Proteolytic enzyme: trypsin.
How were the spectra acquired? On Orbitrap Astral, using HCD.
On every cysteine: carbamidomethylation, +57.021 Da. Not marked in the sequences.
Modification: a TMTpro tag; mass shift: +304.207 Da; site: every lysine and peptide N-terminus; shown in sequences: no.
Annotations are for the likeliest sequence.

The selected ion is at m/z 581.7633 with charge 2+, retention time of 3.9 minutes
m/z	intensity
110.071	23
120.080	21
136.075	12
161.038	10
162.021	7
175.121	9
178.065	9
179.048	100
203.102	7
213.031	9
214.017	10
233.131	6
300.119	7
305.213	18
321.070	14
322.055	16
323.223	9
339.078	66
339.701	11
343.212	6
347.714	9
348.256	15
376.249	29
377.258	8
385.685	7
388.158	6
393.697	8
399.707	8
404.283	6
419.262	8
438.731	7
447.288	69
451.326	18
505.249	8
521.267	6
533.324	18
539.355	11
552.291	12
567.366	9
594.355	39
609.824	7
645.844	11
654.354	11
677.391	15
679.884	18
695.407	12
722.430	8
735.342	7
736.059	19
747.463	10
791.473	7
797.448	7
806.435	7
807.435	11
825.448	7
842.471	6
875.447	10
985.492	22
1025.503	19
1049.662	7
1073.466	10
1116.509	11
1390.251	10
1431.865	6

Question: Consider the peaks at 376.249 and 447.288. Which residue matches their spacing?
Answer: Difference 71.039, in line with alanine (A) (residue mass 71.037).

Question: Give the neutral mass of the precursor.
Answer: The m/z less the proton mass (1.00728), all multiplied by 2, is 1161.512 Da.

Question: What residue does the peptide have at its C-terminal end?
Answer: That is cysteine (C).

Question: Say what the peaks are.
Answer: {"120.080": "imm F", "161.038": "y1-H2O", "179.048": "y1", "305.213": "intact tag", "321.070": "y2-H2O", "339.078": "y2", "348.256": "a1", "376.249": "b1", "447.288": "b2", "594.355": "b3", "677.391": "b4-H2O", "695.407": "b4", "806.435": "b5-H2O"}

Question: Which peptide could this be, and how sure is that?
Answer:
* AAFTECC [very high]

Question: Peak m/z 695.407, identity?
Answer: Identity of m/z 695.407: b4 - the first 4 residues (AAFT), charge 1+.